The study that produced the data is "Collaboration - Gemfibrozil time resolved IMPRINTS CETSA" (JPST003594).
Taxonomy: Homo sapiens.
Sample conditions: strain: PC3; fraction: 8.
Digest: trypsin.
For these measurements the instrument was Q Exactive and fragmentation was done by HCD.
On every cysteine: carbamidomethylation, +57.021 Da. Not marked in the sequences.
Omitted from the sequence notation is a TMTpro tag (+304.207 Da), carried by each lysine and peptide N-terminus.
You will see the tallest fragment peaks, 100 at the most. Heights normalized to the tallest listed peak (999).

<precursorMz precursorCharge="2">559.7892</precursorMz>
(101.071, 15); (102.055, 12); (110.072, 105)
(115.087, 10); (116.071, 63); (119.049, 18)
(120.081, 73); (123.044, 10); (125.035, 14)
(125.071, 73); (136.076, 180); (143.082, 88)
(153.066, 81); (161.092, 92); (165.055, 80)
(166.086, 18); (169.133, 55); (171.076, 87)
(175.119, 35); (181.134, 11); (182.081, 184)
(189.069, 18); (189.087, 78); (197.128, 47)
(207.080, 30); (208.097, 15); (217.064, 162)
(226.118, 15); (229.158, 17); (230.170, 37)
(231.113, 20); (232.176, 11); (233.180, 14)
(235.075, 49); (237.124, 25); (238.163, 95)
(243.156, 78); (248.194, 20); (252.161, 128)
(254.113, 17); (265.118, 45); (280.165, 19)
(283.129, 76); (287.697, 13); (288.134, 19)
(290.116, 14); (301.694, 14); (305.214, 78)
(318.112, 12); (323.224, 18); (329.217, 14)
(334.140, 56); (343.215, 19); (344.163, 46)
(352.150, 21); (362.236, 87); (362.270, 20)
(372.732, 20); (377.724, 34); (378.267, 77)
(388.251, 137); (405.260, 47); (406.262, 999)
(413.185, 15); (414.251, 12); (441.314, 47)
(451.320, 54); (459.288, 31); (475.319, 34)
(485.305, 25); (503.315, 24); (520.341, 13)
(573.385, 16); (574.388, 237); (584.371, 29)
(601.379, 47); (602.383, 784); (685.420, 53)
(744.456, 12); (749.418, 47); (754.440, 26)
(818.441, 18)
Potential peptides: {"TPVM[Oxidation]STY": "99%"}
Bond coverage: 6 of 6
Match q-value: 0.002
Protein: Puromycin-sensitive aminopeptidase (NPEPPS, P55786)
Residues: 238-244
Precursor neutral mass: 1117.564 Da
Specificity: one end was not made by the enzyme
Fragment annotation: 136.076 imm Y, 161.092 internal ST-CO, 169.133 internal PV-CO, 171.076 internal ST-H2O, 182.081 y1, 189.087 internal ST, 197.128 internal PV, 207.080 internal M[Oxidation]S-CO, 217.064 internal M[Oxidation]S-H2O, 235.075 internal M[Oxidation]S, 265.118 y2-H2O, 283.129 y2, 305.214 intact tag, 344.163 internal PVM[Oxidation], 352.150 y3-H2O, 378.267 a1, 406.262 b1, 475.319 a2, 485.305 b2-H2O, 503.315 b2, 574.388 a3, 584.371 b3-H2O, 602.383 b3, 685.420 b4-CH4SO, 749.418 b4, 818.441 b5-H2O